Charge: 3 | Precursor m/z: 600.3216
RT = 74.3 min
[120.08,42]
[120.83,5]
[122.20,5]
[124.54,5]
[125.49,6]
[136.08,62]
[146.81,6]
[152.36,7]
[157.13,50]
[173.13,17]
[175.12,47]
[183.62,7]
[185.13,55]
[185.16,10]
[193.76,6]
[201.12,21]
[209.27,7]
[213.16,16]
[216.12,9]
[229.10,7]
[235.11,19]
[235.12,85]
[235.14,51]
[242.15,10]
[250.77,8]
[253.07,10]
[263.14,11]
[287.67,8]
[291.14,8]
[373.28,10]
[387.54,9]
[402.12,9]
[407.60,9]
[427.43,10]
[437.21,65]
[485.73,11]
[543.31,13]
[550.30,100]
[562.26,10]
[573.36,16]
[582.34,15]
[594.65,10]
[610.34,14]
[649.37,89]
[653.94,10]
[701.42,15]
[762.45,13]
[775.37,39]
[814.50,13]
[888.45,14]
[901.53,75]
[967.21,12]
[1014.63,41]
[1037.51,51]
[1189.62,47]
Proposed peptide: YVPHLPSGGEIVLFDR (90%)
Formula: C84H127N21O23 | Error: +0.9 ppm | Matched intensity: 55% | Bond coverage: 7 of 15 | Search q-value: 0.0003 | Organism: Candidatus Thiodictyon | Neutral mass: 1797.943 Da | Order taken from the database: Y1-V2, P3-L5, P6-E10, F14-D15
Identified fragments: 120.08 is imm(F); 136.08 is imm(Y); 175.12 is y1; 185.16 is int(IV-CO); 213.16 is int(IV); 235.12 is int(PH); 235.14 is a2; 263.14 is b2; 437.21 is y3; 550.30 is y4; 582.34 is a5; 594.65 is precursor-NH3 3+; 610.34 is b5; 649.37 is y5; 762.45 is y6; 1037.51 is b10; 1189.62 is y11
Likely co-fragmented peptide: ALLSLQAELIK (2+, m/z 599.87): 185.13 is b2; 373.28 is y3; 573.36 is y5; 701.42 is y6; 814.50 is y7; 901.53 is y8; 1014.63 is y9

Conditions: This sample is of Candidatus Thiodictyon syntrophicum str. Cad16 origin. Purple sulfur bacterium str. Cad16T cultures were incubated in dialysis bags in the Lake Cadagno chemocline for three months. Samples were taken during day (light) and night (dark) to compare the proteome by label-free quantitative proteomics. Protease: trypsin. MS2 spectra: HCD, acquired on Q Exactive.